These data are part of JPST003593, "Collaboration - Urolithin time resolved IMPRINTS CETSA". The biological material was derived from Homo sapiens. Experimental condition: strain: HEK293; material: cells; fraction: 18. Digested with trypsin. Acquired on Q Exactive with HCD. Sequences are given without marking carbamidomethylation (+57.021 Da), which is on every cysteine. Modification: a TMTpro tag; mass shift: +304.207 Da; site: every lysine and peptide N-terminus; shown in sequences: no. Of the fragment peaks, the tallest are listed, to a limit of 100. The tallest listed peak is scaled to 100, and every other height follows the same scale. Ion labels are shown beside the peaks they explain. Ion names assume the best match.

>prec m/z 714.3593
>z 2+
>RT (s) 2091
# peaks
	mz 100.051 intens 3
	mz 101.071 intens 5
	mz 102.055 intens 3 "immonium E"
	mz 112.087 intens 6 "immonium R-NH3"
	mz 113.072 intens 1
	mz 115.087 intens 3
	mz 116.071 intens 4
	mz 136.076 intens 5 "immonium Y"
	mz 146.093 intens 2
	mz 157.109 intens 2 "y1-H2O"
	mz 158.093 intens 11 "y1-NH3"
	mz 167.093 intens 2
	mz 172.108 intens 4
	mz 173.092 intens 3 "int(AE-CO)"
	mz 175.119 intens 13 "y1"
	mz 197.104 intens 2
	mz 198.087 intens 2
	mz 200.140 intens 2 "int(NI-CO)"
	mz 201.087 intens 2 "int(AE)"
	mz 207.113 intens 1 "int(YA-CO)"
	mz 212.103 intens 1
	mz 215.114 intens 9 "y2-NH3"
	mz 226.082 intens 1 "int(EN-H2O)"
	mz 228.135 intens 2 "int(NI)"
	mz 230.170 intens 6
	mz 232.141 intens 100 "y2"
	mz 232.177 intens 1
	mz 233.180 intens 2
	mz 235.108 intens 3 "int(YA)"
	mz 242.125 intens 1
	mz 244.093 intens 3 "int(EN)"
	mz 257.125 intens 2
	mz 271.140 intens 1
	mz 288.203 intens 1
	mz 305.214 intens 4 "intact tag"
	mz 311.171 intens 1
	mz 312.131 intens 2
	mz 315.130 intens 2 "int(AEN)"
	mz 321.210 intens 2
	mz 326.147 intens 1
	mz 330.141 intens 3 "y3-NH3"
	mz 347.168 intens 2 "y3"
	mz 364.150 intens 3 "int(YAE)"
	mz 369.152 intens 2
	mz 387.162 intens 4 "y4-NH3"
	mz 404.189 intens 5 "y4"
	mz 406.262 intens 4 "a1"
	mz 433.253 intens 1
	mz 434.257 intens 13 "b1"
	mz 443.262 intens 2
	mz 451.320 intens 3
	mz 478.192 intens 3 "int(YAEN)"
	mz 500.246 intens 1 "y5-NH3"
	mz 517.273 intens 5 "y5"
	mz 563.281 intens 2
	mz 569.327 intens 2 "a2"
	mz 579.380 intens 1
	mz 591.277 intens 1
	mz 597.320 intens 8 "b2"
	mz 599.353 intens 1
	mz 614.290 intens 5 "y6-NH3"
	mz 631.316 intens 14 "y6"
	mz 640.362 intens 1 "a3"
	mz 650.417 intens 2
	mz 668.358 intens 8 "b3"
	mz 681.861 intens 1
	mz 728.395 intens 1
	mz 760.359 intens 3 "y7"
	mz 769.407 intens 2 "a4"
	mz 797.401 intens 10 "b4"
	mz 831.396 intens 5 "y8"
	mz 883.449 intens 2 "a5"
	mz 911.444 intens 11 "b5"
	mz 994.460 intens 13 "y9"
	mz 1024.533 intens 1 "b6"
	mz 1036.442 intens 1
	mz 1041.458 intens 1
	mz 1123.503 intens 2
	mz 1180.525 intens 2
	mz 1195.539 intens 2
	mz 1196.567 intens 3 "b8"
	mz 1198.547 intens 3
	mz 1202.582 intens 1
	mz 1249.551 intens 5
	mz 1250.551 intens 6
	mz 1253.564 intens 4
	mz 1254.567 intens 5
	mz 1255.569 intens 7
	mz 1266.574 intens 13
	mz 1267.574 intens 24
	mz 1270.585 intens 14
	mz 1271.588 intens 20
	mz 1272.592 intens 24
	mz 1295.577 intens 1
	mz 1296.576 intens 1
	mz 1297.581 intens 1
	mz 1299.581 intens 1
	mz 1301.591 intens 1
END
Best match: EYAENIGDGR
P(correct): 0.99
Runners-up: none
Modified residues: only the fixed ones; Calculated monoisotopic mass: 1426.7013 Da; Share of listed intensity explained: 59%; Cleavages seen: 9 of 9; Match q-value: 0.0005; Protein: Beta-catenin-like protein 1 (CTNNBL1, Q8WYA6); Organism: Homo sapiens; Precursor neutral mass: 1426.704 Da; Order not fixed by the main ion series: none